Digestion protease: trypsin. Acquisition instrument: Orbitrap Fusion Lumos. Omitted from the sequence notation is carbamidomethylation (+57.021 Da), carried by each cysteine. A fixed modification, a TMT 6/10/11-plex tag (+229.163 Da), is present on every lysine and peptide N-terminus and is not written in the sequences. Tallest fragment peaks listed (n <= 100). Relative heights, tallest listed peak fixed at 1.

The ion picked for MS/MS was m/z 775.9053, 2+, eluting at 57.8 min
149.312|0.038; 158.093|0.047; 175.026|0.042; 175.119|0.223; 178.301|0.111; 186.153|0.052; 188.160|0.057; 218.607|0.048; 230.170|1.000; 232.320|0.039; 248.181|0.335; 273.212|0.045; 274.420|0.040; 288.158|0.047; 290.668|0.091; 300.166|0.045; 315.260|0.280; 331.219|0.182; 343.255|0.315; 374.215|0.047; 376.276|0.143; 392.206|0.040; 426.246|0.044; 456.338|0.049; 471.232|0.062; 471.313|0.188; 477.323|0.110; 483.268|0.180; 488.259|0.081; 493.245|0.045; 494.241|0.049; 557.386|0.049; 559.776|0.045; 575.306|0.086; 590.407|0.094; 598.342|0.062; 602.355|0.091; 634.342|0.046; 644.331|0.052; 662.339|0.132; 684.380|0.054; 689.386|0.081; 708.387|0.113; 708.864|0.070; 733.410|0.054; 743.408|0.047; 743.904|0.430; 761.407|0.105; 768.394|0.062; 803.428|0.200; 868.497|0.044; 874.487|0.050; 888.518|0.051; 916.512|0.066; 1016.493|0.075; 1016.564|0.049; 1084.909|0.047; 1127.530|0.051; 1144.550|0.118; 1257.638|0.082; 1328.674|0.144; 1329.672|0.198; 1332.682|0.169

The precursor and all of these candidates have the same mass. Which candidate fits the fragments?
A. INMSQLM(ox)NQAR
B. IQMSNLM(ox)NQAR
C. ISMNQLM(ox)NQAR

(B)

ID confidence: confident
Peak annotations:
  230.17 intact tag
  743.90 precursor-CH4SO++
  343.26 b1
  315.26 a1
  175.12 y1
  803.43 b5
  471.31 b2
  1144.55 y10-CH4SO
  602.36 b3
  488.26 y4
  689.39 b4
  1016.49 y9-CH4SO
  916.51 b6
  471.23 y4-NH3
  684.38 y6-CH4SO
  888.52 a6
  374.22 y3
  158.09 y1-NH3